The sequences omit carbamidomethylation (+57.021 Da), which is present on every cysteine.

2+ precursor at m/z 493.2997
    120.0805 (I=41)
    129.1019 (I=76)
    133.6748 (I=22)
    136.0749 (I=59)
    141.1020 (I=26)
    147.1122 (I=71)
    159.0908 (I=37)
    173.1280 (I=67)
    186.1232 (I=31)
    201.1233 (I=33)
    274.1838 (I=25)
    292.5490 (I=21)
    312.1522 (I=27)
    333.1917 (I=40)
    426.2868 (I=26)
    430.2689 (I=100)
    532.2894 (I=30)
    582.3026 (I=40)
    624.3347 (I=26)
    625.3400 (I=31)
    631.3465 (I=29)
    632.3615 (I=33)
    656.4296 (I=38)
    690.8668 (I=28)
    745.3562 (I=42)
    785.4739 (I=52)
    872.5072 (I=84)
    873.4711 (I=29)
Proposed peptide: LSELLPSVK (99%)
Modified residues: none
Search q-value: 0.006
Protein's organism: Caenorhabditis elegans
Order not shown by the fragments: P6-V8
Ions assigned: {"129.1019": "y1-H2O", "147.1122": "y1", "173.1280": "a2", "201.1233": "b2", "312.1522": "b3-H2O", "430.2689": "y4", "656.4296": "y6", "785.4739": "y7", "872.5072": "y8"}

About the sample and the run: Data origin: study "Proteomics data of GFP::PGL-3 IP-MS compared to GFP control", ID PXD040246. Biological source: Caenorhabditis elegans. The sample: material: embryos; treatment: heat stress (26 °C); extract: GFP-Trap immunoprecipitation. Protease for the digest: trypsin. Fragmentation: HCD; instrument: Orbitrap Exploris 480.